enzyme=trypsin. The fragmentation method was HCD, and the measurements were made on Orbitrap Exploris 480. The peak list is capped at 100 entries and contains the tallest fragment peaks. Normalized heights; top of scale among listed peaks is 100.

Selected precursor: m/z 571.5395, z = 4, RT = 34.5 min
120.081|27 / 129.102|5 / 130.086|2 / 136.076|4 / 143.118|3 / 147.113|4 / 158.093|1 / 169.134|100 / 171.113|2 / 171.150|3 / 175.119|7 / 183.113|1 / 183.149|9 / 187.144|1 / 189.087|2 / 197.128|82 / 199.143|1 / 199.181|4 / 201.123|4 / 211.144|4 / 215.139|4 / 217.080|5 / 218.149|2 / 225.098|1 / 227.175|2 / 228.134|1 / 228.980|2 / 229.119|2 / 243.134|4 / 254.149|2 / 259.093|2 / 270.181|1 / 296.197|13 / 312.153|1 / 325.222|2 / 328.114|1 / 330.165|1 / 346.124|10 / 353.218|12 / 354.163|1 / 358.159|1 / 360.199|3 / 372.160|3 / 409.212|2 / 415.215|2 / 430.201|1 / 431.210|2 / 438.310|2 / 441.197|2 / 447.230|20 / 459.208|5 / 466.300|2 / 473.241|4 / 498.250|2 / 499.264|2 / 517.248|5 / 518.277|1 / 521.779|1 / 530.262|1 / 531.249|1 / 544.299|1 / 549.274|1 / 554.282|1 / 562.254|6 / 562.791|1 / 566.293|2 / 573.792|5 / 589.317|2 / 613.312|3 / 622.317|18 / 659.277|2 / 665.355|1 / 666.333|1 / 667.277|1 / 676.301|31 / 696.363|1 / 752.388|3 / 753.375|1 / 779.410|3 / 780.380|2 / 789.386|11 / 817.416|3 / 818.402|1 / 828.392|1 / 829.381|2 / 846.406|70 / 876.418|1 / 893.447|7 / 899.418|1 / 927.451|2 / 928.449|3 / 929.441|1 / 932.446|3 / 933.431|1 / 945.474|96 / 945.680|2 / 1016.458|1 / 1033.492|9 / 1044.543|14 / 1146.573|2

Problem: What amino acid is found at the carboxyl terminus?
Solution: Lysine (K)

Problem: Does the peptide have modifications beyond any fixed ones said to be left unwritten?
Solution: No reportable modification.

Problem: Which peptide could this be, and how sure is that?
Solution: ILSHDVNNFPLTDEGREQAK
ID confidence: confident, 99%
Other candidates: nothing close

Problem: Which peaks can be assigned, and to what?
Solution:
y1	147.113
y2	218.149
y7	817.416
y7²⁺	409.212
y8	932.446
y9	1033.492
y9²⁺	517.248
y10	1146.573
y10²⁺	573.792
y11²⁺	622.317
y11³⁺	415.215
b2	227.175
b5	566.293
b6	665.355
b7	779.410
b8	893.447
b8²⁺	447.230
y1-H2O	129.102
y1-NH3	130.086
y2-NH3	201.123
y9-NH3	1016.458
y11-H2O²⁺	613.312
b3-H2O	296.197
b8-NH3	876.418
b14-H2O²⁺	789.386
a2	199.181
int LTD-H2O	312.153
int TDE-H2O	328.114
int LTD	330.165
int TDE	346.124
int LTDE	459.208
Imm-F	120.081

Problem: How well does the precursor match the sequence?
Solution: -0.1 ppm, based on a calculated m/z of 571.5396.

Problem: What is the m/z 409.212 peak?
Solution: The annotation at m/z 409.212 is y7²⁺, which stands for the last 7 residues (EGREQAK), charge 2+.

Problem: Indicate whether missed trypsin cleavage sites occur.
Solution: It contains 1, located after R16.